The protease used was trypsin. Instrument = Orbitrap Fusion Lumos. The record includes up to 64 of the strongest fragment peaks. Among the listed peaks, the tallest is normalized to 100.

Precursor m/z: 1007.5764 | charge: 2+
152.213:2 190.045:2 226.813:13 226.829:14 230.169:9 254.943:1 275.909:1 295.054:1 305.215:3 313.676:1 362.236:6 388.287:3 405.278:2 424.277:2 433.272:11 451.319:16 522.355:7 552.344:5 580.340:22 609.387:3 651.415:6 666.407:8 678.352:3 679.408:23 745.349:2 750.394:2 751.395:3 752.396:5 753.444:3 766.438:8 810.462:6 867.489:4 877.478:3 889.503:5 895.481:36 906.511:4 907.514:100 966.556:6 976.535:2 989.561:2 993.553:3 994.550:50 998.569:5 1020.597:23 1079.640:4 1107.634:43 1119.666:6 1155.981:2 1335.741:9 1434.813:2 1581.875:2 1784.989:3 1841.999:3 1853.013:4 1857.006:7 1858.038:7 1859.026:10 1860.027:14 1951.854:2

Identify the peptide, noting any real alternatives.
1) (+304.21)-GAFVSEVLPGSGSAK(+304.21) [firm, 99%]

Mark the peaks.
y1 (451.319); y2 (522.355); y3 (609.387); y4 (666.407); y5 (753.444); y6 (810.462); y7 (907.514); y8 (1020.597); y9 (1119.666); y11 (1335.741); y12 (1434.813); y13 (1581.875); b1 (362.236); b2 (433.272); b3 (580.340); b4 (679.408); b5 (766.438); b6 (895.481); b7 (994.550); b8 (1107.634); y7-H2O (889.503); b6-H2O (877.478); b7-H2O (976.535); a2 (405.278); a3 (552.344); a4 (651.415); a6 (867.489); a7 (966.556); a8 (1079.640); precursor-H2O²⁺ (998.569); whole tag (305.215)